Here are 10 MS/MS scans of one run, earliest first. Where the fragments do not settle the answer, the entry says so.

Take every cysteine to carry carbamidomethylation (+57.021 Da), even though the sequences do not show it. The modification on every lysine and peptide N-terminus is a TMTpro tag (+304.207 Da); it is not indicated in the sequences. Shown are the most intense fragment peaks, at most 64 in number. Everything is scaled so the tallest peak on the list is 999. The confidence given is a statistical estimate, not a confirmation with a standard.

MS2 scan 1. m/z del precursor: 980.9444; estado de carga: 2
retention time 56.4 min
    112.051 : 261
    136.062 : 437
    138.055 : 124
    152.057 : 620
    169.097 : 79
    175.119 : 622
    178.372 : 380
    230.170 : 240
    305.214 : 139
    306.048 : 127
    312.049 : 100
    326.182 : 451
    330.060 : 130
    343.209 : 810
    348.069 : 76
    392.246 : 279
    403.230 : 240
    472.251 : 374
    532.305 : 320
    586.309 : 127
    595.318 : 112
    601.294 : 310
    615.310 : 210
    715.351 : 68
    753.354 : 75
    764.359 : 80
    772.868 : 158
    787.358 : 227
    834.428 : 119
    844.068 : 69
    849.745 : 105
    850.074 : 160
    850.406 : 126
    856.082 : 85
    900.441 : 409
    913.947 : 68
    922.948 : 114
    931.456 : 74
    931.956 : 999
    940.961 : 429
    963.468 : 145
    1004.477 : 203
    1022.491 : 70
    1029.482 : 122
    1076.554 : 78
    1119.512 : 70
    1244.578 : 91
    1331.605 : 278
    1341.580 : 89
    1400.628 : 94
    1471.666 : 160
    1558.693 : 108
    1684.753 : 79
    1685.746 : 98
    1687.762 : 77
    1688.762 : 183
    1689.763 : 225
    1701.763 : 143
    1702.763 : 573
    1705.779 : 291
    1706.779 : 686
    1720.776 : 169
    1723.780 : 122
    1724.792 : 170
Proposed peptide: SAS[Phospho]SSQELGEEEPAR
Assignment confidence: very high
Fragment ions: 169.097 internal-PA, 175.119 y1, 305.214 cleaved tag, 326.182 y3-17, 343.209 y3, 392.246 b1, 472.251 y4, 532.305 b3-98, 601.294 y5, 787.358 y7, 834.428 b6-98, 900.441 y8, 931.956 parent-98^2, 963.468 b7-98, 1029.482 y9, 1076.554 b8-98, 1244.578 y11, 1331.605 y12, 1400.628 y13-98, 1471.666 y14-98

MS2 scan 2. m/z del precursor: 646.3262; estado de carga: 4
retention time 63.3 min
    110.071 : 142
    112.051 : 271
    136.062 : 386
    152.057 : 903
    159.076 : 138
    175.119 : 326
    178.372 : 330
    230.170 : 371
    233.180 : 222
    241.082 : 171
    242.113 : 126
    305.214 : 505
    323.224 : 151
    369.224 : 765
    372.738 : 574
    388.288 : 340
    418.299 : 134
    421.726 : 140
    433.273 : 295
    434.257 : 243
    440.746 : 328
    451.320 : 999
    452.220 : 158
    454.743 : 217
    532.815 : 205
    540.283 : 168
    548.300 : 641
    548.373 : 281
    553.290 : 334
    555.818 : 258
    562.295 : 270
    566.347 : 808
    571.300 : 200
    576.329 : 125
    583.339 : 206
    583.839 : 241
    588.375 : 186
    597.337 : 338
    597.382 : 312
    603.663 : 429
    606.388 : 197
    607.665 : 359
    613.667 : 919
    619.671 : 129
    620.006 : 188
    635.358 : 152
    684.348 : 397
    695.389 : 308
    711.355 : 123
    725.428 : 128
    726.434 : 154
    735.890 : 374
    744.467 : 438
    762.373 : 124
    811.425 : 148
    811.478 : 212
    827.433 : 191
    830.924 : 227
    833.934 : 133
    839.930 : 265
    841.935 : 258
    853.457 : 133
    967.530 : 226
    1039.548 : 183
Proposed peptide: SRLT[Phospho]PTTPESSSTGTEDK
Assignment confidence: moderate
Alternative assignments: S[Phospho]RLTPTTPESSSTGTEDK, very low
Fragment ions (first sequence): 305.214 cleaved tag, 372.738 b4-98^2, 421.726 b4^2, 451.320 y1, 562.295 b7-18^2, 566.347 y2, 571.300 b7^2, 635.358 b9-98^2, 684.348 b9^2, 695.389 y3, 744.467 b4-98, 762.373 b11-18^2, 853.457 y5

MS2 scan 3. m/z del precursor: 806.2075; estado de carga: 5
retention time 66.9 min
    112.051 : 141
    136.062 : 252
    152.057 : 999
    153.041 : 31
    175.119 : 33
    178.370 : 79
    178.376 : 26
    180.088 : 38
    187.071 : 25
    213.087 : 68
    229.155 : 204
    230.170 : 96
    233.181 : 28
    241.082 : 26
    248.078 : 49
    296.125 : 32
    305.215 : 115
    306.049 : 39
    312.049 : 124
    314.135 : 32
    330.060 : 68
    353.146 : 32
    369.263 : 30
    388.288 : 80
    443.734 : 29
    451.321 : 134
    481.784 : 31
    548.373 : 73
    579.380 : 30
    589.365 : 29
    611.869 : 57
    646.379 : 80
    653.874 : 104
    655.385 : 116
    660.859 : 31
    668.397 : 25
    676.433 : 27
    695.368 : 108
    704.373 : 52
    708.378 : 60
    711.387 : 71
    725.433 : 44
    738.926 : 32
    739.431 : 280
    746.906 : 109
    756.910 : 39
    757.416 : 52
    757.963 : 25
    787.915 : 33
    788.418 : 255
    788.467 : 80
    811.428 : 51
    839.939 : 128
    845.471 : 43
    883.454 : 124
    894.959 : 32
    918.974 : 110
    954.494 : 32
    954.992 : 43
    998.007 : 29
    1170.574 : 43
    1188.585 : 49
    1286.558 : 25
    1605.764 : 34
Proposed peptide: KLSS[Phospho]SESPAPDTGSSAASGEADTSRPGTQQK
Assignment confidence: very low
Alternative assignments: KLS[Phospho]SSESPAPDTGSSAASGEADTSRPGTQQK, very low; KLSSS[Phospho]ESPAPDTGSSAASGEADTSRPGTQQK, very low
Fragment ions (first sequence): 296.125 internal-ESP-18, 305.215 cleaved tag, 314.135 internal-ESP, 369.263 b1^2, 451.321 y1, 481.784 y6^2, 579.380 y2, 611.869 b6-98^2, 653.874 y9^2, 655.385 b7-98^2, 660.859 b6^2, 695.368 b7-18^2, 704.373 b7^2, 711.387 y10^2, 739.431 b9-98^2, 746.906 y11^2, 788.418 b9^2, 811.428 y12^2, 839.939 y13^2, 845.471 b11-98^2, 883.454 y14^2, 918.974 y15^2, 954.494 y16^2, 954.992 y16^2 M+1, 998.007 y17^2

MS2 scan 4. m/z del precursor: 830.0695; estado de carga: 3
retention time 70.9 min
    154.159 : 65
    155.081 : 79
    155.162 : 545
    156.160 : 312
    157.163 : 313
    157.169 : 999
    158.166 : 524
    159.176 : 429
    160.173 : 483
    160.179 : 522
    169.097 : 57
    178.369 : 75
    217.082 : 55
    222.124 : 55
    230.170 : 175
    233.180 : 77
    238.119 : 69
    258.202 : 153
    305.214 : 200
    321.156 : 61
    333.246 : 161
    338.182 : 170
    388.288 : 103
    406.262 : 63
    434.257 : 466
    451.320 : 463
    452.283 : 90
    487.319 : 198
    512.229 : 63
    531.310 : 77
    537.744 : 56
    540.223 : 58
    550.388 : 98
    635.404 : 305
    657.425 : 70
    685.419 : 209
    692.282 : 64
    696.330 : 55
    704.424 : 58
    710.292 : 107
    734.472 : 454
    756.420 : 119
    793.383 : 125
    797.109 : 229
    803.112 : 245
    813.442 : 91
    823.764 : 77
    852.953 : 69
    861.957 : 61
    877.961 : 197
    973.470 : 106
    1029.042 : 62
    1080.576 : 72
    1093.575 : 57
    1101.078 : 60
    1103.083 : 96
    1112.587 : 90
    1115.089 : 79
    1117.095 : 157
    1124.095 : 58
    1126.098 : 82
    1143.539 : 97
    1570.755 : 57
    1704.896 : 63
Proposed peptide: EPPQGCST[Phospho]PASEEPSVK
Assignment confidence: low
Alternative assignments: EPPQGCS[Phospho]TPASEEPSVK, very low; EPPQGCSTPAS[Phospho]EEPSVK, very low
Fragment ions (first sequence): 305.214 cleaved tag, 406.262 a1, 434.257 b1, 451.320 y1, 531.310 b2, 550.388 y2, 734.472 y4, 756.420 b4, 813.442 b5, 973.470 b6, 1143.539 b8-98

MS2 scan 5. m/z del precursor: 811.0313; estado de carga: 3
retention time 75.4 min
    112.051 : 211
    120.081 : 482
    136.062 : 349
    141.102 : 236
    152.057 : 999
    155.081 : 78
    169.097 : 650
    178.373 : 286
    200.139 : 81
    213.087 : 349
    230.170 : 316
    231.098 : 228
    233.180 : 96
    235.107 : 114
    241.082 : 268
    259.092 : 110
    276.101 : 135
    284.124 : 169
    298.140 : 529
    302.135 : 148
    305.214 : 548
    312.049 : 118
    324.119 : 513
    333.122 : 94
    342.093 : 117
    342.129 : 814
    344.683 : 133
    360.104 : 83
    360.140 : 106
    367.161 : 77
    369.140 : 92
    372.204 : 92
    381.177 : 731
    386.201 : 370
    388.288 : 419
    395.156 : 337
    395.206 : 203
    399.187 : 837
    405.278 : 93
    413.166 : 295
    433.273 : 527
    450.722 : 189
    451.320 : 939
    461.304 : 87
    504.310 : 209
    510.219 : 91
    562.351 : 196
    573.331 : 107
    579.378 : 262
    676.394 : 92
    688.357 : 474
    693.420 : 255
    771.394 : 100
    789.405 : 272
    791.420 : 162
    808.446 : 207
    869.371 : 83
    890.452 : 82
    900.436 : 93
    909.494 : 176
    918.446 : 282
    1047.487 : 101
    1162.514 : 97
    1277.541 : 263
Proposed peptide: QAS[Phospho]DTEEDDFTDNQK
Assignment confidence: very high
Fragment ions: 120.081 imm(F), 305.214 cleaved tag, 342.093 internal-EDD-18, 342.129 internal-TEE-18, 360.104 internal-EDD, 360.140 internal-TEE, 405.278 a1, 433.273 b1, 451.320 y1, 504.310 b2, 562.351 y2-17, 573.331 b3-98, 579.378 y2, 676.394 y3-17, 688.357 b4-98, 693.420 y3, 789.405 b5-98, 791.420 y4-17, 808.446 y4, 869.371 b5-18, 909.494 y5, 918.446 b6-98, 1047.487 b7-98, 1162.514 b8-98, 1277.541 b9-98

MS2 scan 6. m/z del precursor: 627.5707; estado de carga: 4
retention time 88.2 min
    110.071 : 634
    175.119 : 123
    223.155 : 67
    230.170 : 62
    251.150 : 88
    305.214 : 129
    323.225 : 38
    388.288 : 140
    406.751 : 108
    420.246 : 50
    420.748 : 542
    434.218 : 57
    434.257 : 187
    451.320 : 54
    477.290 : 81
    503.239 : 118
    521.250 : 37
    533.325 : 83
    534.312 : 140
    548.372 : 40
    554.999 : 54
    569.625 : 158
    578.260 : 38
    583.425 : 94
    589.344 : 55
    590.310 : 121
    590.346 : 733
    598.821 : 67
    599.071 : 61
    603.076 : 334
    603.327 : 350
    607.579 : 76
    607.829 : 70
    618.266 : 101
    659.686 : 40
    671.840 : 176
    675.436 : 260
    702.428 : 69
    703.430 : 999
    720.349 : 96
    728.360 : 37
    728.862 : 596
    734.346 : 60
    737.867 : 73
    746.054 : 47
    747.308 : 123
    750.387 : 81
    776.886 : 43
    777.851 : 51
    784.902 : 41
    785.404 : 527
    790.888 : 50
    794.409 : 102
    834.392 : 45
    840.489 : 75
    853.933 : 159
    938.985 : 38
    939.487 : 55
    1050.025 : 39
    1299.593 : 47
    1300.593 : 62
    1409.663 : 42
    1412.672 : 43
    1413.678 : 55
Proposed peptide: EVGIHLNYKEDS[Phospho]CVR
Assignment confidence: very high
Fragment ions: 110.071 imm(H), 175.119 y1, 223.155 internal-IH-28, 251.150 internal-IH, 305.214 cleaved tag, 420.748 b5^2, 434.218 y3, 434.257 b1, 477.290 b6^2, 503.239 y4-98, 533.325 b2, 534.312 b7^2, 554.999 b9^3, 590.310 y7-98^2, 590.346 b3, 603.076 parent-98^4, 603.327 parent-98^4 M+1, 618.266 y5-98, 671.840 y8-98^2, 675.436 a4, 703.430 b4, 728.862 y9-98^2, 747.308 y6-98, 777.851 y9^2, 785.404 y10-98^2, 834.392 y10^2, 840.489 b5, 853.933 y11-98^2, 938.985 y13-98^2, 939.487 y13-98^2 M+1

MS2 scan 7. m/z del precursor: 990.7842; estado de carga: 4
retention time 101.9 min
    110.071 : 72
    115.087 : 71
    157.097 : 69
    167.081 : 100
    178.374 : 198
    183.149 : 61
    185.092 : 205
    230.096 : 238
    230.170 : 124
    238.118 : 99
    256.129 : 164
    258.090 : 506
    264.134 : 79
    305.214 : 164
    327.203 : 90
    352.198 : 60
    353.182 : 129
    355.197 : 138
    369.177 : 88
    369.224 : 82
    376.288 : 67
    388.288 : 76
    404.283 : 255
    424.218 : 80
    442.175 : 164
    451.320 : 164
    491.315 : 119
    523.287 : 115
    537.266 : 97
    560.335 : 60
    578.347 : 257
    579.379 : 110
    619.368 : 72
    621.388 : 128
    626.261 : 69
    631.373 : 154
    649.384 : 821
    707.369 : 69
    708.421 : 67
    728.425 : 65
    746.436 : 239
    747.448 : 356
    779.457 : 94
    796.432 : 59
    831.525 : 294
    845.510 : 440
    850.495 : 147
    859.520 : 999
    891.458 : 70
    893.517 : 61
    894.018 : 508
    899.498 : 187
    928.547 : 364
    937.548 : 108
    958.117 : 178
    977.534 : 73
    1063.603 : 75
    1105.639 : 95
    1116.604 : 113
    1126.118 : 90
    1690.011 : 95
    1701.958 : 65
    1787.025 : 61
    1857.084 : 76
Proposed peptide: VSSAPIPCPSPSPAPSAVPS[Phospho]PPKNVAAEQK
Assignment confidence: high
Fragment ions: 157.097 internal-PS-28, 167.081 internal-PS-18, 185.092 internal-PS, 230.096 internal-PC-28, 238.118 internal-SAP-18, 256.129 internal-SAP, 258.090 internal-PC, 305.214 cleaved tag, 353.182 internal-PSPA, 355.197 internal-PSAV, 369.177 internal-PSPS, 376.288 a1, 404.283 b1, 424.218 internal-PAPSA, 442.175 internal-PCPS, 451.320 y1, 491.315 b2, 523.287 internal-PAPSAV, 537.266 internal-PSPSPA, 560.335 b3-18, 578.347 b3, 579.379 y2, 621.388 a4, 626.261 internal-PCPSPS, 631.373 b4-18, 649.384 b4, 708.421 y3, 728.425 b5-18, 746.436 b5, 779.457 y4, 831.525 a6, 845.510 y10^2, 850.495 y5, 859.520 b6, 928.547 y12-98^2, 977.534 y12^2, 1063.603 y7, 1105.639 y16-98^2, 1116.604 b8, 1690.011 y10

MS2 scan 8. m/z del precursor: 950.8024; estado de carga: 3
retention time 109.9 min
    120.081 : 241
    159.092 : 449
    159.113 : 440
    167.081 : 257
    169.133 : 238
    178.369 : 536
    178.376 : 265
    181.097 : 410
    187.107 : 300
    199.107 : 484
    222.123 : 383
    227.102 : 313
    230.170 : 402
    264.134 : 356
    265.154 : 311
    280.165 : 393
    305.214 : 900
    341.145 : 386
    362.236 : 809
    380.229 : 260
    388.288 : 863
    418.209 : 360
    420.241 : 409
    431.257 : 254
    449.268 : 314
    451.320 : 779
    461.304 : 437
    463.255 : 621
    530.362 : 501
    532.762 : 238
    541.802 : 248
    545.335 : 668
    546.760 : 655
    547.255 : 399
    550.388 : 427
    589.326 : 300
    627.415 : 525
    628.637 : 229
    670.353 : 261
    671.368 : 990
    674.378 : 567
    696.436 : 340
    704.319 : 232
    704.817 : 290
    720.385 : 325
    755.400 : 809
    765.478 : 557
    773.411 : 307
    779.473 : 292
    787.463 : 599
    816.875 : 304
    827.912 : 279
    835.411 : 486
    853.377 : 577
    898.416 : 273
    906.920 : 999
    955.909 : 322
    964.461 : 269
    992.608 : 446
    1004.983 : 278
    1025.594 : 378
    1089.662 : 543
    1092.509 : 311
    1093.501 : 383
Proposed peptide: GSPGALS[Phospho]SDSELPENPYSQVK
Assignment confidence: low
Alternative assignments: GSPGALSS[Phospho]DSELPENPYSQVK, very low; GSPGALSSDS[Phospho]ELPENPYSQVK, very low
Fragment ions (first sequence): 305.214 cleaved tag, 362.236 b1, 431.257 b2-18, 449.268 b2, 451.320 y1, 550.388 y2, 674.378 b5, 765.478 y4, 787.463 b6, 1025.594 y6

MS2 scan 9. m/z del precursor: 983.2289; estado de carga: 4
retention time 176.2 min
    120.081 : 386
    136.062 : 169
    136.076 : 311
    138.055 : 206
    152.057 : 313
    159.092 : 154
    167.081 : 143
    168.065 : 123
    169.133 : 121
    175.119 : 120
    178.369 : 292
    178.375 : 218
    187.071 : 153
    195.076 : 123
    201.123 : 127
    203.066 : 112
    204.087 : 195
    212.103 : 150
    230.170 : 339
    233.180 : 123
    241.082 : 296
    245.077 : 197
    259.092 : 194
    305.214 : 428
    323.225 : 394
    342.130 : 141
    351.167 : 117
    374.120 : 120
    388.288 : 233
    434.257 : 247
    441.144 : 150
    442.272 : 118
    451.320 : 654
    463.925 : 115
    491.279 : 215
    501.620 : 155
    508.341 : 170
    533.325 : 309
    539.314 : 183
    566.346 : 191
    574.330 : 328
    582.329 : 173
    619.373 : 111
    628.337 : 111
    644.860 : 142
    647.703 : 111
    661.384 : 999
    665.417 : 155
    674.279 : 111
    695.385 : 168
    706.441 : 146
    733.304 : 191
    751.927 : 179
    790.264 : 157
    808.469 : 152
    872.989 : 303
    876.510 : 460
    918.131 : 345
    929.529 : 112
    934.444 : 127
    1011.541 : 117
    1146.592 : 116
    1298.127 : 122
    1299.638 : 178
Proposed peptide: EVQPPSS[Phospho]PEDIPVYEEDWPTFLNPNVDK
Assignment confidence: low
Alternative assignments: EVQPPSSPEDIPVY[Phospho]EEDWPTFLNPNVDK, very low; EVQPPS[Phospho]SPEDIPVYEEDWPTFLNPNVDK, very low
Fragment ions (first sequence): 120.081 imm(F), 136.076 imm(Y), 159.092 imm(W), 305.214 cleaved tag, 342.130 internal-PED, 374.120 internal-EED, 434.257 b1, 451.320 y1, 533.325 b2, 566.346 y2, 661.384 b3, 665.417 y3, 733.304 internal-PVYEED, 876.510 y5, 1011.541 b7-98

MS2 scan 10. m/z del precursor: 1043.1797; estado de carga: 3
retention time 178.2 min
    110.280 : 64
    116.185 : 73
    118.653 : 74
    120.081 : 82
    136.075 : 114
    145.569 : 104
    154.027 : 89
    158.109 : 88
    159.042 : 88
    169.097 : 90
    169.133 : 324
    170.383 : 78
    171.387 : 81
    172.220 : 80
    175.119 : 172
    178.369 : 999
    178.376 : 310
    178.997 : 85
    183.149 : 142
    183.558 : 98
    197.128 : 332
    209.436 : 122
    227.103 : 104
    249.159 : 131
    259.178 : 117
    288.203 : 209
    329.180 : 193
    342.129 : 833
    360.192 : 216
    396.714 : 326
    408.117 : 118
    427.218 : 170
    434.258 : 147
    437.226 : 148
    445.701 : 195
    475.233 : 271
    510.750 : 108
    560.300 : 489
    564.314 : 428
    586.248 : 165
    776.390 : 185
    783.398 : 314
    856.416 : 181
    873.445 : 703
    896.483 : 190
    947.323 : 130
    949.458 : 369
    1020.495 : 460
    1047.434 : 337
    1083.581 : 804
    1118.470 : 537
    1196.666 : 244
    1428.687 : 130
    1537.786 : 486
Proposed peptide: EGS[Phospho]PYEAPVYIPEDIPIPPDFELR
Assignment confidence: very high
Fragment ions: 120.081 imm(F), 136.075 imm(Y), 169.097 internal-AP, 169.133 internal-PV-28, 175.119 y1, 197.128 internal-PV, 227.103 internal-PE, 288.203 y2, 342.129 internal-PED, 360.192 internal-PVY, 434.258 b1, 437.226 y7^2, 560.300 b3-98, 564.314 y4, 586.248 internal-PPDFE, 776.390 y6, 856.416 y7-17, 873.445 y7, 949.458 b6-98, 1020.495 b7-98, 1047.434 b6, 1083.581 y9, 1118.470 b7, 1196.666 y10, 1537.786 y13

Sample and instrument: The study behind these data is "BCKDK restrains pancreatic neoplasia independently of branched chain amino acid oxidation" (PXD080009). Sample source (organism): Mus musculus. Sample details: material: pancreas tissue; extract: phosphopeptide enrichment (Fe-NTA). Digestion protease: trypsin. Note that the data were acquired on Orbitrap Fusion Lumos with HCD fragmentation.